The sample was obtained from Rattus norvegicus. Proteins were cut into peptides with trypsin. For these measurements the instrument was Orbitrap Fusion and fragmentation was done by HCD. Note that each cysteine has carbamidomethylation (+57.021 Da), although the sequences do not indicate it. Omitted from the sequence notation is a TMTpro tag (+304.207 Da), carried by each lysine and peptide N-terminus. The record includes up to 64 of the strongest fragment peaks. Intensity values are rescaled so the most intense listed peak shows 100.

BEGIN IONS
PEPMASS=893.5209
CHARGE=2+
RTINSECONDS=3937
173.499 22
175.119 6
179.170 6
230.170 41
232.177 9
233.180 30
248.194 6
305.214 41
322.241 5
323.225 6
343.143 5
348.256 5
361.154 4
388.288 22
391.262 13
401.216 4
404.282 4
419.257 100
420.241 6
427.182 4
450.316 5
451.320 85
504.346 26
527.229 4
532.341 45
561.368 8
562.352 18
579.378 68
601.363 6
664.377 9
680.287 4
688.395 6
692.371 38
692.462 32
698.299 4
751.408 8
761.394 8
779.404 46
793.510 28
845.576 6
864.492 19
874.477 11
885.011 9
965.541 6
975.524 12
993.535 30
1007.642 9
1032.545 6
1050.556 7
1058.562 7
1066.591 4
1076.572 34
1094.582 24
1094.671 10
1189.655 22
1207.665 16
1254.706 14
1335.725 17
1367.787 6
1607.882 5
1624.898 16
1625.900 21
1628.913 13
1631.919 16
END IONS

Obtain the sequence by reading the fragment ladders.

The precursor, m/z 893.5209 with charge state 2+, has neutral mass 1785.027 Da.

y ladder, read from the C-terminal end, beginning with water plus a proton (19.018):
y1 451.320: +432.302 = K(+304.21)
y2 579.378: +128.058 = Q
y3 692.462: +113.084 = L/I
y4 793.510: +101.048 = T
y6 1007.642: +214.132 = possibly L/I + T (order not shown)
y7 1094.671: +87.029 = S
y8 1254.706: +160.035 = C(+57.02)
y9 1367.787: +113.081 = L/I
The gap from the last y ion to the whole peptide (MH+) is 418.25, which corresponds to N with the terminal +304.21

b series, N-terminal end first, starting from the mass of a proton (1.007):
b1 419.257: +418.250 = N with the terminal +304.21
b2 532.341: +113.084 = L/I
b3 692.371: +160.030 = C(+57.02)
b4 779.404: +87.033 = S
b6 993.535: +214.131 = possibly L/I + T (order not shown)
b7 1094.582: +101.047 = T
b8 1207.665: +113.083 = L/I
b9 1335.725: +128.060 = Q
Interval from the last b ion to the full peptide (MH+ less H2O): 432.30 = K(+304.21)

Combined: NLCS<214.131>TLQK. These steps give only the mass of each gap. Leu and Ile weigh the same, so both are written L.

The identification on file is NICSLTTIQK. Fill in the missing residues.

214.131 = LT (calculated 214.132)
The peptide's calculated mass is 1785.032 Da.

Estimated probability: 99%
Ion assignments: cleaved tag at 305.214; int. ICS-H2O at 343.143; int. ICS at 361.154; a1+ at 391.262; b1+ at 419.257; y1+ at 451.320; a2+ at 504.346; b2+ at 532.341; y2-H2O+ at 561.368; y2-NH3+ at 562.352; y2+ at 579.378; a3+ at 664.377; b3+ at 692.371; y3+ at 692.462; a4+ at 751.408; b4-H2O+ at 761.394; b4+ at 779.404; y4+ at 793.510; b5-H2O+ at 874.477; prec-NH3++ at 885.011; a6+ at 965.541; b6-H2O+ at 975.524; b6+ at 993.535; y6+ at 1007.642; a7+ at 1066.591; b7-H2O+ at 1076.572; b7+ at 1094.582; y7+ at 1094.671; b8-H2O+ at 1189.655; b8+ at 1207.665; y8+ at 1254.706; b9+ at 1335.725; y9+ at 1367.787